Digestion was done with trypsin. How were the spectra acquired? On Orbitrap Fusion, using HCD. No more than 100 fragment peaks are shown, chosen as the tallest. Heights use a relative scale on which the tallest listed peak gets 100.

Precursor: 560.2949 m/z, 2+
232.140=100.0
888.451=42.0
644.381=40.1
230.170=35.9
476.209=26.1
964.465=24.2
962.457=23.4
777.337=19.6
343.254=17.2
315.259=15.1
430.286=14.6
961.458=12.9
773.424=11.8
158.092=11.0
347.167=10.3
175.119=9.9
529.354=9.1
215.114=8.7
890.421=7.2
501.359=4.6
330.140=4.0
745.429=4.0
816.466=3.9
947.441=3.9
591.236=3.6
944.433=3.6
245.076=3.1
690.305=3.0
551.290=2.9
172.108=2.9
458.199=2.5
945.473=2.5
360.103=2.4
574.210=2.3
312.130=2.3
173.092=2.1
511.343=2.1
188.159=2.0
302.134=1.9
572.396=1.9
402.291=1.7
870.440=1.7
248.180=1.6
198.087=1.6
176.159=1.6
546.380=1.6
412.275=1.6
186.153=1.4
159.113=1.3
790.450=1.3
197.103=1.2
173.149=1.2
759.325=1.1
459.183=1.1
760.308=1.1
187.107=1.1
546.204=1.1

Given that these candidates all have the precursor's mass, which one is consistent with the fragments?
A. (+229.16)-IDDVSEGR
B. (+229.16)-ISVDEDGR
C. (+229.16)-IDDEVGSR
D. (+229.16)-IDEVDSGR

The answer is (+229.16)-ISVDEDGR, option B.

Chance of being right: 0.99
Assigned peaks: 232.140 is y2, 888.451 is b6, 644.381 is b4, 230.170 is whole tag, 476.209 is y4, 777.337 is y7, 343.254 is b1, 315.259 is a1, 430.286 is b2, 773.424 is b5, 158.092 is y1-17, 347.167 is y3, 175.119 is y1, 529.354 is b3, 215.114 is y2-17, 501.359 is a3, 330.140 is y3-17, 745.429 is a5, 591.236 is y5, 245.076 is internal DE, 690.305 is y6, 551.290 is prec-18(2+), 458.199 is y4-18, 945.473 is b7, 360.103 is internal DED, 574.210 is y5-17, 511.343 is b3-18, 302.134 is internal SVD, 402.291 is a2, 870.440 is b6-18, 412.275 is b2-18, 159.113 is internal SV-28, 759.325 is y7-18, 459.183 is y4-17, 760.308 is y7-17, 187.107 is internal SV